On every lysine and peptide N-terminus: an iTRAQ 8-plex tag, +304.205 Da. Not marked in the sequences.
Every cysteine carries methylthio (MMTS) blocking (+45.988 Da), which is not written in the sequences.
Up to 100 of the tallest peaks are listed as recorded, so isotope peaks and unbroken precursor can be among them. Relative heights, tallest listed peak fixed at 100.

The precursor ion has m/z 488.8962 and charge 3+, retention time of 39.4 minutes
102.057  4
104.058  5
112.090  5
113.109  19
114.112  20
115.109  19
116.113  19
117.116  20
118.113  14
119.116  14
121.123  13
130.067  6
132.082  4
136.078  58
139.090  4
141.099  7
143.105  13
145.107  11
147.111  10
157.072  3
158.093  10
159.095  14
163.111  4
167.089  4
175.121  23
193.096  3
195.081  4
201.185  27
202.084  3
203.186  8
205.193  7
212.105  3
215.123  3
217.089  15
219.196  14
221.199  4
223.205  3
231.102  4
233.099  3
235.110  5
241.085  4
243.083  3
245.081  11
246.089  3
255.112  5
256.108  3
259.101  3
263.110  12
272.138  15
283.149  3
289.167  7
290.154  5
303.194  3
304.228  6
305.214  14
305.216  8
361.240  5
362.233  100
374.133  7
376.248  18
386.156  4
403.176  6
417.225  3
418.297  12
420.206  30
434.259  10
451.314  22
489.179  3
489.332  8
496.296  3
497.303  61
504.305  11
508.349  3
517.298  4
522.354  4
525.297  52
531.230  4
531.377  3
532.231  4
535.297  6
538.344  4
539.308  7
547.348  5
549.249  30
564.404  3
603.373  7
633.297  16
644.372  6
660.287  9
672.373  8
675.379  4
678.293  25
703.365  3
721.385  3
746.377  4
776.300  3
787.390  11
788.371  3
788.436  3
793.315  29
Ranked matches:
#1 GYFDEEMNR, probability 0.99
Modified residues: only the fixed ones
Formula: C56[13C]7H93N16[15N]O21S
Calculated monoisotopic mass: 1463.6658 Da
Precursor error: +0.7 ppm
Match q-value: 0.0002
Measured neutral mass: 1463.667 Da
Residues whose order the peaks leave open: none
Fragment assignments:
362.233 b1
497.303 a2
136.078 imm(Y)
525.297 b2
420.206 y3
549.249 y4
793.315 y6
678.293 y5
175.121 y1
114.112 tag reporter
117.116 tag reporter
116.113 tag reporter
115.109 tag reporter
113.109 tag reporter
272.138 y2-NH3
119.116 tag reporter
305.214 tag ion
118.113 tag reporter
245.081 int(DE)
787.390 b4
158.093 y1-NH3
660.287 y5-H2O
672.373 b3
289.167 y2
403.176 y3-NH3
644.372 a3
102.057 imm(E)
532.231 y4-NH3
531.230 y4-H2O
776.300 y6-NH3

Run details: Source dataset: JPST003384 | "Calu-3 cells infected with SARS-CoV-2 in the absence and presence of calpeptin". The sample material stems from Homo sapiens. Recorded for this sample: strain: Calu-3; material: cells. Digest: trypsin. Run on TripleTOF 5600.